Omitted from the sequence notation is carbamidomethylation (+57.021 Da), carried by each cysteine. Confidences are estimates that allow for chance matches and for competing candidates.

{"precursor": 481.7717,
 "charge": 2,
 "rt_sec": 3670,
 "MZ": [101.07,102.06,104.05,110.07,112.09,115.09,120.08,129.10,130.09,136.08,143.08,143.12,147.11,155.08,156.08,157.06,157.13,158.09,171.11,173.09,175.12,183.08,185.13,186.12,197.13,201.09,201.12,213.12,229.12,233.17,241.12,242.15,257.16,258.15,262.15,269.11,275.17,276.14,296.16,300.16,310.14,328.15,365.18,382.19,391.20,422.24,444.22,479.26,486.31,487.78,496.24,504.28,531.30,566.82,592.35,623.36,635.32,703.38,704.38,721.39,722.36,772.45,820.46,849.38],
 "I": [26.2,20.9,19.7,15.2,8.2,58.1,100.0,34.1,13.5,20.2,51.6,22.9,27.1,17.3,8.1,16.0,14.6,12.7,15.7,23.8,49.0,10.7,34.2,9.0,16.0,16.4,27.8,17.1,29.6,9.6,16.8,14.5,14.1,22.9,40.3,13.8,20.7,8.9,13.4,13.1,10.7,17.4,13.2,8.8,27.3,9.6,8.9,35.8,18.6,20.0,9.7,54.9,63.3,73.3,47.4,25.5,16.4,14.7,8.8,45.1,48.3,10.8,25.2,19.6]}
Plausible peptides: {"AAVELGFQK": "secure"}
PTMs: none
Monoisotopic mass: 961.5233 Da
Share of listed intensity explained: 38%
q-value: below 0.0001
Stretches of unproven order: none
Fragment annotation:
101.07: immonium Q
102.06: immonium E
115.09: a(2)
120.08: immonium F
129.10: y(1)-H2O
130.09: y(1)-NH3
143.08: b(2)
147.11: y(1)
242.15: b(3)
257.16: y(2)-H2O
258.15: y(2)-NH3
275.17: y(2)
300.16: int(AVE)
422.24: y(3)
479.26: y(4)
592.35: y(5)
703.38: y(6)-H2O
721.39: y(6)
820.46: y(7)

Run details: Sample from Candida albicans. Sample details: material: isolated mitochondria; extract: FASP trypsin digest. The digest was prepared with trypsin. Instrument = LTQ Orbitrap Elite; fragmentation = HCD.